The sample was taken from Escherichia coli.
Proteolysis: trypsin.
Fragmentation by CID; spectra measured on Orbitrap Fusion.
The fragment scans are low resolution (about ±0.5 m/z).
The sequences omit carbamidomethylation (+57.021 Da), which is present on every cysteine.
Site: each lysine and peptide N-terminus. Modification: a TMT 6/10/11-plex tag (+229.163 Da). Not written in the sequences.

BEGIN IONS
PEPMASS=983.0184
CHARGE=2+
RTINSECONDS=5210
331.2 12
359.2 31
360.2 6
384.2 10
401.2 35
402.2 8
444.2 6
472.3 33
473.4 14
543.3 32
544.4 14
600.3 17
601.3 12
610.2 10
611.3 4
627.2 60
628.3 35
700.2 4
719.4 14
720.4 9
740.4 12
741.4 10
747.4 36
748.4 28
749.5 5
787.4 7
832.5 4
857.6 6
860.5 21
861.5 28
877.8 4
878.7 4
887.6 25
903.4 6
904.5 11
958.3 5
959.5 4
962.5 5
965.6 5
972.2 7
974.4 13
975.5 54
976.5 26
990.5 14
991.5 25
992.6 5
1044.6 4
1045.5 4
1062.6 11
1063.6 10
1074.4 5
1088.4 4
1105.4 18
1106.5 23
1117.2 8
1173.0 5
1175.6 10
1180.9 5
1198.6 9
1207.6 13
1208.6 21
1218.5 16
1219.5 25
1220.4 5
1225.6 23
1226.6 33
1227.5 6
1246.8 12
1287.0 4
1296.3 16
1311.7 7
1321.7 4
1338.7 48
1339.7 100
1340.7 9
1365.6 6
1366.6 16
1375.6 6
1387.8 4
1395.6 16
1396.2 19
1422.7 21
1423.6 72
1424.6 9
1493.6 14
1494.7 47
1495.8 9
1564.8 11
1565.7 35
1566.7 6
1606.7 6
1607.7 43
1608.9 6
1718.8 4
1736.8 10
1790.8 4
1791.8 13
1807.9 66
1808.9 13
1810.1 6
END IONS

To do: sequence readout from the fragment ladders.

From precursor m/z 983.0184 and charge 2+, the neutral mass comes to 1964.022 Da.

y ladder from the C-terminus, baseline water + proton = 19.018:
y 401.2: +382.2 = a gap that this step does not resolve
y 627.2: +226.0 = a gap that fits E + P, or L/I + L/I (order open)
y 740.4: +113.2 = L/I
y 903.4: +163.0 = Y
y 990.5: +87.1 = S
y 1105.4: +114.9 = D
y 1218.5: +113.1 = L/I
y 1365.6: +147.1 = F
y 1422.7: +57.1 = G
y 1493.6: +70.9 = A
y 1606.7: +113.1 = L/I
Whole peptide (MH+) minus the last y ion: 358.3 = E with the terminal +229.16

For the b series, read from the N-terminus and start from a proton (1.007):
b1 359.2: +358.2 = E with the terminal +229.16
b2 472.3: +113.1 = L/I
b3 543.3: +71.0 = A
b4 600.3: +57.0 = G
b5 747.4: +147.1 = F
b6 860.5: +113.1 = L/I
b7 975.5: +115.0 = D
b8 1062.6: +87.1 = S
b9 1225.6: +163.0 = Y
b10 1338.7: +113.1 = L/I
b12 1564.8: +226.1 = a gap that fits E + P, or L/I + L/I (order open)
b14 1790.8: +226.0 = a gap that fits E + P, or L/I + L/I (order open)
MH+ minus water minus the last b ion: 156.2 = R

Result: ELAGFLDSYL[226.1][226.0]R, incomplete where a mass is shown. L stands for leucine or isoleucine, which have the same mass.

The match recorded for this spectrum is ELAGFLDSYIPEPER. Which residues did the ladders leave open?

226.1 Da is PE, whose residues add up to 226.095.
226.0 Da is PE, whose residues add up to 226.095.
Its calculated mass is 1964.009 Da, and the precursor gives 1964.022.

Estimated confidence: 0.99
Assigned peaks: 331.2 a1, 359.2 b1, 360.2 b1 isotope, 384.2 y3-NH3, 401.2 y3, 402.2 y3 isotope, 444.2 a2, 472.3 b2, 473.4 b2 isotope, 543.3 b3, 544.4 b3 isotope, 600.3 b4, 610.2 y5-NH3 or y10 2+, 627.2 y5, 719.4 a5, 740.4 y6, 747.4 b5, 832.5 a6, 860.5 b6, 903.4 y7, 975.5 b7, 976.5 b7 isotope, 990.5 y8, 1044.6 b8-H2O, 1045.5 b8-NH3, 1062.6 b8, 1088.4 y9-NH3, 1105.4 y9, 1207.6 b9-H2O, 1218.5 y10, 1225.6 b9, 1338.7 b10, 1365.6 y11, 1422.7 y12, 1493.6 y13, 1564.8 b12, 1606.7 y14, 1790.8 b14